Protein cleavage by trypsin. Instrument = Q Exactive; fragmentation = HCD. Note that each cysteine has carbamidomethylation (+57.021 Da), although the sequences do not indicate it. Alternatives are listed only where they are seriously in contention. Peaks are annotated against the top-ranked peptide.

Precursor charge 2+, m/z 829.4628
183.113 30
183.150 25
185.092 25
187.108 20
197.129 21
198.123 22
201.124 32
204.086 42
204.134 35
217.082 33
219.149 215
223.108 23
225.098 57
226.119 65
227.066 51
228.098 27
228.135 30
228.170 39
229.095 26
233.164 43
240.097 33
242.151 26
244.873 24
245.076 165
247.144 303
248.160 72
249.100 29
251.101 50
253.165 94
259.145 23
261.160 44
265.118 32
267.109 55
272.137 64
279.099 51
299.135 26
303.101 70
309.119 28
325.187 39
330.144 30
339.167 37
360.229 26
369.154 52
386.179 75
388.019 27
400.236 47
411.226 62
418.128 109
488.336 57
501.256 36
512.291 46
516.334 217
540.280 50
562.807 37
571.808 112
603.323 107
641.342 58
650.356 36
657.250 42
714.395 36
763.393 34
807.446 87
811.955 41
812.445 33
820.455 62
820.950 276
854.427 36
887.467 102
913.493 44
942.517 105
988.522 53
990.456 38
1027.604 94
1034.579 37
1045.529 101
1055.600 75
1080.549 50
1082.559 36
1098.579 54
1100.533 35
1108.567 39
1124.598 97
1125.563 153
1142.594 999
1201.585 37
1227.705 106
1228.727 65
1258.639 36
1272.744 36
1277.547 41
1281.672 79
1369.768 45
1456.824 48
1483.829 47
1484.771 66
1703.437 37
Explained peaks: y5 603.323, y8 +GNI 887.467, y9 +T 988.522, y10 +G 1045.529, y11 +P 1142.594, y11²⁺ 571.808, b2 +VF 247.144, b3 +L 360.229, b4 +R 516.334, b9 942.517, b10 +I 1055.600, b13 +SIN 1369.768, b14 +N 1483.829, y2-NH3 272.137, y3-NH3 386.179, y7-H2O 812.445, y11-H2O 1124.598, y11-NH3 1125.563, y12-NH3 1281.672, y12-NH3²⁺ 641.342, b11-H2O²⁺ 562.807, a2 219.149, a4 488.336, a10 1027.604, precursor-H2O²⁺ 820.455, precursor-NH3²⁺ 820.950, internal IS-H2O 183.113, internal IS 201.124, internal NI 228.135, internal NN 229.095, internal FL-CO 233.164, internal FL 261.160, internal GTGN 330.144, internal PGTGNI 540.280
Best match: VFLRPGTGNISINNR, probability 99%
Modified residues: none | Formula: C72H120N24O21 | Mass error: +3.1 ppm | Cleavages seen: 10 of 14 | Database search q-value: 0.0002 | Measured neutral mass: 1656.911 Da | Stretches of unproven order: V1-F2, G8-N9, S11-N13